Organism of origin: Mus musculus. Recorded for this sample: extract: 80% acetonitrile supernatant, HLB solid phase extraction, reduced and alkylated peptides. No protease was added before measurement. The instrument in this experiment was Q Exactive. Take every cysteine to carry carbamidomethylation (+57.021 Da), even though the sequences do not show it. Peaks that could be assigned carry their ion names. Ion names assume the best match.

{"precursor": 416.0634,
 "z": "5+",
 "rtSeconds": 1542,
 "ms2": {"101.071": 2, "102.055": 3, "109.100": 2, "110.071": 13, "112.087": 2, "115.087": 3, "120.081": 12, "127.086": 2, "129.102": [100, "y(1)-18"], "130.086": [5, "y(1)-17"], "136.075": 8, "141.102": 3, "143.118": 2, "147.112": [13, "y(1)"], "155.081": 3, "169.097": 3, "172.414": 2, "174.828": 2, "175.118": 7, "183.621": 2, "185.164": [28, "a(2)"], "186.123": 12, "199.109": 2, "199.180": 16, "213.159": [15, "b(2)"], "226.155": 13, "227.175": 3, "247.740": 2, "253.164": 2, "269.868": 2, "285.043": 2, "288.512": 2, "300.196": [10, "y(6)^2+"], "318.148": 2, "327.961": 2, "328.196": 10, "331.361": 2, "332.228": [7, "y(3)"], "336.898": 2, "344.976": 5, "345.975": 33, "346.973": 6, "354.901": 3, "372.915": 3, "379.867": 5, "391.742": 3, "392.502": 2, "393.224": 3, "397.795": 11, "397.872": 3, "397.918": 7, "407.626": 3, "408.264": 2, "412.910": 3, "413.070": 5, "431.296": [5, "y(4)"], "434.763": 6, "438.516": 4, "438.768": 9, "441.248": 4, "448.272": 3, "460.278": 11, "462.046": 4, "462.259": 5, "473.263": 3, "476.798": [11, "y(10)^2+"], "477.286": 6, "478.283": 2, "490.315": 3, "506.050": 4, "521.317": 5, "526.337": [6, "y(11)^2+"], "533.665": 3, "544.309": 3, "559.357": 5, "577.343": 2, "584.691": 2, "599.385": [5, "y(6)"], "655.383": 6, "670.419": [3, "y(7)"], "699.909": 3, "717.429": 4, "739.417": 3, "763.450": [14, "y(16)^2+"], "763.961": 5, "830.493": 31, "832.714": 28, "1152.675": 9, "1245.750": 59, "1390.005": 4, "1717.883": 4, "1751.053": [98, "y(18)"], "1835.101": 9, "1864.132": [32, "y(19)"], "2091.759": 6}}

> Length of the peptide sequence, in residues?
The peptide is 21 residues long.

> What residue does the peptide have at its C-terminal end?
That is lysine (K).

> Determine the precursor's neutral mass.
Computed: 2075.281 Da. Method: (m/z − 1.00728) × 5.

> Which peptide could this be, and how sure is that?
VLLPKKSSATVGPKAPAVGKK (prob. 0.99)

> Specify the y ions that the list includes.
y1, y3, y4, y6, y7, y10, y11, y16, y18 and y19.

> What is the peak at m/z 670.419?
At m/z 670.419: y(7), corresponding to the last 7 residues (APAVGKK), charge 1+.

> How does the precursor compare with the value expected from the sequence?
Theory gives m/z 416.0639; the error is then -1.2 ppm.

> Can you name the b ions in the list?
b2.